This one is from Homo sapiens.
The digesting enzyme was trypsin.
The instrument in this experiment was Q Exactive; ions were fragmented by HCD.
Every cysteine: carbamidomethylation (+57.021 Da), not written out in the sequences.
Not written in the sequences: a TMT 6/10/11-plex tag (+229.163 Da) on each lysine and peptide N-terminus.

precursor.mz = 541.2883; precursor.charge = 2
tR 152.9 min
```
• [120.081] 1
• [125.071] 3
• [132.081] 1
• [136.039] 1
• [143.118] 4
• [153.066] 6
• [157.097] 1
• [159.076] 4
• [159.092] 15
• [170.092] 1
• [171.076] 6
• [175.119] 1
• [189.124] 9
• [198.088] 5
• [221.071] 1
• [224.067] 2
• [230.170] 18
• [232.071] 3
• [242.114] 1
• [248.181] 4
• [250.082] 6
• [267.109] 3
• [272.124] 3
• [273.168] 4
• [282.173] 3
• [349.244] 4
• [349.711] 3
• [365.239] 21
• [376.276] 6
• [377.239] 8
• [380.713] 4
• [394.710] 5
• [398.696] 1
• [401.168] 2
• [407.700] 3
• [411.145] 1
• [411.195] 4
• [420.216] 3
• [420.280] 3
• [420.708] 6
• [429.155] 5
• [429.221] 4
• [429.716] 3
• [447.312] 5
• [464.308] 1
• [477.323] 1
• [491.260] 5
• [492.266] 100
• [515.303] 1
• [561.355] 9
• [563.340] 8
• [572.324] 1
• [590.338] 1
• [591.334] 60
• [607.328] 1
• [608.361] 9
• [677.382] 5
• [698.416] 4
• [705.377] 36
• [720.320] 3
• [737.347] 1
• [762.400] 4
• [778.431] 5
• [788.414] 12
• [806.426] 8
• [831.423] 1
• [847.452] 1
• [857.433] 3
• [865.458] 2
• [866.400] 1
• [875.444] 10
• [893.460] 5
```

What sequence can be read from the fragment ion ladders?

Neutral precursor mass: 1080.562 Da, from m/z 541.2883 at charge 2+.

b ladder from the N-terminus, baseline proton = 1.007:
b1 377.239: +376.232 = F with the terminal +229.16
b2 492.266: +115.027 = D
b3 591.334: +99.068 = V
b4 705.377: +114.043 = N
b5 806.426: +101.049 = T
b6 893.460: +87.034 = S
From the end of the b ladder to the whole peptide (MH+, less water): 170.10 = tentatively A + V, or G + L/I, order unknown

Partial sequence: FDVNTS[170.10].

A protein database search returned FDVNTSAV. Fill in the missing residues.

Gap 170.10 -> AV (170.106)
Its calculated mass is 1080.565 Da, and the precursor gives 1080.562.

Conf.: very high
Peak annotations:
y2+: 189.12
b1+: 377.24
b2+: 492.27
b3+: 591.33
b4+: 705.38
b5+: 806.43
b6+: 893.46
b5-H2O+: 788.41
b6-H2O+: 875.44
a1+: 349.24
a3+: 563.34
a4+: 677.38
a5+: 778.43
a6+: 865.46
int SA: 159.08
Imm-F: 120.08
intact tag: 230.17